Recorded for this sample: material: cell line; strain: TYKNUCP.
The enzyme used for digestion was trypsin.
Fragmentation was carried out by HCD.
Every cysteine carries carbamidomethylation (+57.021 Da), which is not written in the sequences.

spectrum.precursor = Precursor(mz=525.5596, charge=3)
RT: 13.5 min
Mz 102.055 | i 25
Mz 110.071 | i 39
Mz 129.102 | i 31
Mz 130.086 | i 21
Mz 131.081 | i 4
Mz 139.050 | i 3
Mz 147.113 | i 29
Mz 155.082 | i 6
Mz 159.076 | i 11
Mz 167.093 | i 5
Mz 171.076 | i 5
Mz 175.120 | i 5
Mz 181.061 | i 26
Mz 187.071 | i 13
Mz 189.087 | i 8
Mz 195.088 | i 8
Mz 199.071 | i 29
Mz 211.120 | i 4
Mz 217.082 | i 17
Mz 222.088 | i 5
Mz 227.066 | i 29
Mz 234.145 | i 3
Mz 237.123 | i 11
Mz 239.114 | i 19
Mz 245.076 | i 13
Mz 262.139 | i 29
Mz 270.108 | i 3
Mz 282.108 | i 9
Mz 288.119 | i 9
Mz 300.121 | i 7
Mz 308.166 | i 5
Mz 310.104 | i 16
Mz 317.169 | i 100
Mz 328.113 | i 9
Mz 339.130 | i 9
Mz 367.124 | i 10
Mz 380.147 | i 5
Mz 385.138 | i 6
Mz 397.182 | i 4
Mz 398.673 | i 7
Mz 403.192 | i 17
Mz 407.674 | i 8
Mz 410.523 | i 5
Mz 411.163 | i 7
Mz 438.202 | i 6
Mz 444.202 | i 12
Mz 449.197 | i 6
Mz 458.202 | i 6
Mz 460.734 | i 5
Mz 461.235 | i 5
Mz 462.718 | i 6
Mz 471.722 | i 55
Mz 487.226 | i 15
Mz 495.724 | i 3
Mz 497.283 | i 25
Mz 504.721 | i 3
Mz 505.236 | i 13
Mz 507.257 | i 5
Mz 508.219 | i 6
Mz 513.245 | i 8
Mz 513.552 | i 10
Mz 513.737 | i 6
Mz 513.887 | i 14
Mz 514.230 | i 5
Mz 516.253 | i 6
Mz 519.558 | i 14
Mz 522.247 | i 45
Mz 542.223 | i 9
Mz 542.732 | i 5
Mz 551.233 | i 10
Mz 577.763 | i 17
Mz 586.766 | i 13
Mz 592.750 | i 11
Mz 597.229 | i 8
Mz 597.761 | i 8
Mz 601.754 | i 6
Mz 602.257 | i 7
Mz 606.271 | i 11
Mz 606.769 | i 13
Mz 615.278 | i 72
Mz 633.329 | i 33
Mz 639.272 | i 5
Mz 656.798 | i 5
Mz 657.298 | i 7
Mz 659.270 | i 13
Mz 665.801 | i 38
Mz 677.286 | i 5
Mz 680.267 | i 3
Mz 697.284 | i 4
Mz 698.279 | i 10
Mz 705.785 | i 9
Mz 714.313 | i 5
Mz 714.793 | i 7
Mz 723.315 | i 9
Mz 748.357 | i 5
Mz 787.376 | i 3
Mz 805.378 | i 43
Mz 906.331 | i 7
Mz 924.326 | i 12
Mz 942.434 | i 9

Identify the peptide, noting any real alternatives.
EDTGETHGDTRNDK
P(correct): 99%

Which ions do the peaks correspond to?
147.113: y1 | 262.139: y2 | 633.329: y5 | 317.169: y5++ | 748.357: y6 | 805.378: y7 | 403.192: y7++ | 942.434: y8 | 471.722: y8++ | 522.247: y9++ | 586.766: y10++ | 615.278: y11++ | 410.523: y11+++ | 665.801: y12++ | 444.202: y12+++ | 723.315: y13++ | 245.076: b2 | 129.102: y1-H2O | 130.086: y1-NH3 | 308.166: y5-H2O++ | 462.718: y8-H2O++ | 513.245: y9-H2O++ | 513.737: y9-NH3++ | 577.763: y10-H2O++ | 606.271: y11-H2O++ | 606.769: y11-NH3++ | 656.798: y12-H2O++ | 714.313: y13-H2O++ | 227.066: b2-H2O | 328.113: b3-H2O | 385.138: b4-H2O | 924.326: b9-H2O | 705.785: b13-H2O++ | 102.055: a1 | 217.082: a2 | 519.558: prec-H2O+++ | 131.081: int(TG-CO) | 159.076: int(TG) | 167.093: int(HG-CO) | 187.071: int(GE) | 195.088: int(HG) | 211.120: int(TH-CO) | 239.114: int(TH) | 270.108: int(TGE-H2O) | 288.119: int(TGE) | 411.163: int(THGD) | 487.226: int(DTRN) | 110.071: imm(H) | 657.298: y12-H2O++ M+1